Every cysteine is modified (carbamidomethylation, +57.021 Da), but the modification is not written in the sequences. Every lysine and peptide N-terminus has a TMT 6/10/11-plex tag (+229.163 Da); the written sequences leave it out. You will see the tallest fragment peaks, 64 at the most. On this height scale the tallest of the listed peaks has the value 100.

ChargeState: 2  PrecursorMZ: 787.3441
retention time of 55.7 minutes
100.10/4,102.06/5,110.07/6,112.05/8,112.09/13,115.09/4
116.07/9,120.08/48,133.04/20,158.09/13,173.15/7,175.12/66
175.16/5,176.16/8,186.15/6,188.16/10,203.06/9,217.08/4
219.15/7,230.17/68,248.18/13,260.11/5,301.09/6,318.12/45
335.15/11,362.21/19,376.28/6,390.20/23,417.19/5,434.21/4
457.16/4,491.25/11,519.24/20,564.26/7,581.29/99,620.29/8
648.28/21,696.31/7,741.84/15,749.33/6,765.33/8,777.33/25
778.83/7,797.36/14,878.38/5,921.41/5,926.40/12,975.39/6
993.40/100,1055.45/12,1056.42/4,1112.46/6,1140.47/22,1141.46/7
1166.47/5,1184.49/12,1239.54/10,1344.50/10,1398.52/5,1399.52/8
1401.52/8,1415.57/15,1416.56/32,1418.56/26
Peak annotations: 175.12 [y1 +R], 335.15 [y2 +C], 434.21 [y3 +V], 581.29 [y4 +F], 696.31 [y5 +D], 797.36 [y6 +T], 926.40 [y7 +E], 1055.45 [y8 +E], 1184.49 [y9 +E], 390.20 [b1 +C], 519.24 [b2 +E], 648.28 [b3 +E], 777.33 [b4 +E], 878.38 [b5 +T], 993.40 [b6 +D], 1140.47 [b7 +F], 1239.54 [b8 +V], 158.09 [y1-NH3], 318.12 [y2-NH3], 417.19 [y3-NH3], 564.26 [y4-NH3], 1166.47 [y9-H2O], 975.39 [b6-H2O], 362.21 [a1], 491.25 [a2], 620.29 [a3], 749.33 [a4], 778.83 [precursor-NH3 2+], 217.08 [int TD], 260.11 [int VC], 102.06 [Imm-E], 112.09 [Imm-R-NH3], 120.08 [Imm-F], 133.04 [Imm-C(cam)], 230.17 [tag ion]
Proposed peptides:
* CEEETDFVCR	99%
PTMs: only the fixed ones
Formula: C61[13C]4H101N16[15N]O24S2
Mass error: -0.9 ppm
Intensity explained: 75%
Bonds covered: 9 of 9
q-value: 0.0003
Protein match: Plasminogen (PLG, P06868)
Taxon: Bos taurus
Measured neutral mass: 1572.674 Da

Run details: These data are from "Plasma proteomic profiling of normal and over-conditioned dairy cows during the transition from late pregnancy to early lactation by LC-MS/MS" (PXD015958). Sample origin: Bos taurus. Sample conditions: strain: Holstein; material: blood plasma. Proteins were proteolysed with trypsin. Mass spectrometer: Q Exactive Plus.